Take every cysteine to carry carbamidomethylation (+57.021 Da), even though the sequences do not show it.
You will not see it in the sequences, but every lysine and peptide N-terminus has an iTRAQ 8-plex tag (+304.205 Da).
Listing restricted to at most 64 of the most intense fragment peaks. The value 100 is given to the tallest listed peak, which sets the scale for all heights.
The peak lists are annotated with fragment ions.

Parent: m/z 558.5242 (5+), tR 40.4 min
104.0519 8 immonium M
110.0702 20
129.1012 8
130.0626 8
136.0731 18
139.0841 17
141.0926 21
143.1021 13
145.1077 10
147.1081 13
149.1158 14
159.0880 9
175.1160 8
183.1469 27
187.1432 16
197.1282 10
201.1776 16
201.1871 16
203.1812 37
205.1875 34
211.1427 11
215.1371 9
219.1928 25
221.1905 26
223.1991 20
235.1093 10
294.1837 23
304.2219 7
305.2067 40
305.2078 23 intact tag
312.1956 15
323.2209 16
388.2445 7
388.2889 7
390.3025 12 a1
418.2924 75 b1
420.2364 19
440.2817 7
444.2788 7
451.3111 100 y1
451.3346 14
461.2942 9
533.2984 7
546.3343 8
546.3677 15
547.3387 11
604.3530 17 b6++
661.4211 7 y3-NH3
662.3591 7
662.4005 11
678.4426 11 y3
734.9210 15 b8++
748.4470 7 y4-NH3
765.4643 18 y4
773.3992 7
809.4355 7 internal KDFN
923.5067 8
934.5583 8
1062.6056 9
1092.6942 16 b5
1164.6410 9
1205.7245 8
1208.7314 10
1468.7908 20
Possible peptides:
#1 LQGGKDFNMPLTISNLK (90%)
Elemental formula: C104[13C]21H210N31[15N]3O34S
Precursor error: -8.6 ppm
Matched intensity: 30%
From protein: PDZ and LIM domain 5 (PDLIM5, A0ABI7XWW3)
Measured neutral mass: 2787.585 Da

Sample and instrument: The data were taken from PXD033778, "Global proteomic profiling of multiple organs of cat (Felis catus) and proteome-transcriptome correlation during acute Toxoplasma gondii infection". Origin (species): Felis catus. Sample conditions: time: 7 days post-infection. Cleavage enzyme: trypsin. Acquisition instrument: TripleTOF 5600.